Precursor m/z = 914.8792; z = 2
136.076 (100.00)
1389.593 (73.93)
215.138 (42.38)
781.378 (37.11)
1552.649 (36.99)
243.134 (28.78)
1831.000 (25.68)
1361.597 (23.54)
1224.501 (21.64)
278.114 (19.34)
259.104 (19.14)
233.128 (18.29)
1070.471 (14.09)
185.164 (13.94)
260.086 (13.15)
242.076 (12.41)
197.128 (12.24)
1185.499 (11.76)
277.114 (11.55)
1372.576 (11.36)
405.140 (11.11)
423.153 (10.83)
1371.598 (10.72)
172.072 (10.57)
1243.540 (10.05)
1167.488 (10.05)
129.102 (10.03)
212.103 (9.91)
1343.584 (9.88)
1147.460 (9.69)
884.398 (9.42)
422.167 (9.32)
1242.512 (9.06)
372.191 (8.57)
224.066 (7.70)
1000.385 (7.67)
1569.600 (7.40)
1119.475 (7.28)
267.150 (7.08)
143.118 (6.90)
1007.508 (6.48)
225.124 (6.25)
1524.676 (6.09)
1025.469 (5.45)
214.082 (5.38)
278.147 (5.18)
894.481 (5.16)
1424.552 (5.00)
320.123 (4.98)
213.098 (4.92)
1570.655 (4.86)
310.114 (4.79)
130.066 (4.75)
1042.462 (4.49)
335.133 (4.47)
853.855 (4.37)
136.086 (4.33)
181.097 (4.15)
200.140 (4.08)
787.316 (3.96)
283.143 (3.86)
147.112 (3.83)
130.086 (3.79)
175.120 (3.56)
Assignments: 277.114: y3, 243.134: b2, 884.398: b8, 1070.471: b9, 1185.499: b10, 1242.512: b11, 1389.593: b12, 1552.649: b13, 259.104: y3-H2O, 260.086: y3-NH3, 422.167: y4-H2O, 423.153: y4-NH3, 1569.600: y14-NH3, 225.124: b2-H2O, 372.191: b3-H2O, 1167.488: b10-H2O, 1224.501: b11-H2O, 1372.576: b12-NH3, 853.855: b15-NH3++, 215.138: a2, 1361.597: a12, 172.072: NG internal, 278.114: YN internal, 310.114: DHG internal, 320.123: DGF internal, 335.133: YNG internal, 136.076: imm Y
Proposed peptide: ELFANDHGWDGFYNGS
Conf.: 90%
PTMs: none | Precursor error: -2.7 ppm | Explained intensity: 62% | Bond coverage: 7 of 15 | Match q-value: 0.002 | Protein: PKD domain containing protein (Fjoh_1123, A5FKW5) | Measured neutral mass: 1827.744 Da | Termini: one end was not made by the enzyme

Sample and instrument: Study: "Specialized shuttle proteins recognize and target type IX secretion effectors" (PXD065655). Taxonomy: Flavobacterium johnsoniae. Experimental condition: strain: CJ1827 (streptomycin-resistant derivative of ATCC 17061); material: cell lysate; medium: Casitone Yeast Extract (CYE); extract: anti-GFP co-immunoprecipitation after DSSO cross-linking. The digesting enzyme was trypsin. The spectra were recorded on Q Exactive Plus. Fragment peaks have been charge-reduced to 1+ wherever their charge could be determined.